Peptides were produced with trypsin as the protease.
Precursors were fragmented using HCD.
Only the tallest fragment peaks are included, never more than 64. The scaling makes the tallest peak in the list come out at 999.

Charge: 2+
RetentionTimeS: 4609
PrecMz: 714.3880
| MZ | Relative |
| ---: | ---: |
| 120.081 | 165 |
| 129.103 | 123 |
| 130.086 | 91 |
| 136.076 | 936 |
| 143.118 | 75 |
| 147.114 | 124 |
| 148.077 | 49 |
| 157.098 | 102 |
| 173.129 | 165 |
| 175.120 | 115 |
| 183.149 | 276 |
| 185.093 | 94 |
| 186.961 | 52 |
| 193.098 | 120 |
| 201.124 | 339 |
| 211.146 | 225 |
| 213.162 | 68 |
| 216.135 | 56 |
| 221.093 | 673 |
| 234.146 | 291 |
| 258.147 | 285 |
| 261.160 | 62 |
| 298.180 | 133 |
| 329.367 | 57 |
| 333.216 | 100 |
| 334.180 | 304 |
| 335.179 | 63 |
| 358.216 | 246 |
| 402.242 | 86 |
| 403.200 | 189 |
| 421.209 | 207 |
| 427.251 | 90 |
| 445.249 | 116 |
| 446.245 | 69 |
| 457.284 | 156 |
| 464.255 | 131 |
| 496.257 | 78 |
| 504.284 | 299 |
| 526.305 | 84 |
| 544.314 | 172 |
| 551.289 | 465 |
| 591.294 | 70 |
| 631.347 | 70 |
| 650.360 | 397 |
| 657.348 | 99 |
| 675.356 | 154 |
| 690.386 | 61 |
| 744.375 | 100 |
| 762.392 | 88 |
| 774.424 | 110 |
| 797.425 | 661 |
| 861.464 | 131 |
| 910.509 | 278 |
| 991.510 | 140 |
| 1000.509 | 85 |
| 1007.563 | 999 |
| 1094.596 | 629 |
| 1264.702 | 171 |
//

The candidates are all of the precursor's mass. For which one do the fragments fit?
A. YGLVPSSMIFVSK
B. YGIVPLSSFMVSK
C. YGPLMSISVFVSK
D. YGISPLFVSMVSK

D, sequence YGISPLFVSMVSK. Matched b and y ions per candidate: 7 for A, 8 for B, 6 for C and 16 for D.

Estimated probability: 99%
Interpreted peaks:
1007.563	y9
136.076	Imm-Y
221.093	b2
797.425	y7
1094.596	y10
551.289	y5
650.360	y6
201.124	int(IS)
334.180	b3
504.284	y9^2
234.146	y2
258.147	int(GIS)
910.509	y8
183.149	int(PL-CO)
358.216	int(PLF)
211.146	int(PL)
421.209	b4
403.200	b4-H2O
544.314	int(PLFVS)
1264.702	y12
120.081	Imm-F
173.129	int(IS-CO)
457.284	int(PLFV)
675.356	int(PLFVSM)
298.180	int(ISP)
464.255	y4
147.114	y1
129.103	y1-H2O
193.098	a2
445.249	int(SPLF)
157.098	int(SP-CO)
333.216	y3
185.093	int(SP)
130.086	y1-NH3
631.347	b6
446.245	y4-H2O
261.160	int(LF)
216.135	y2-H2O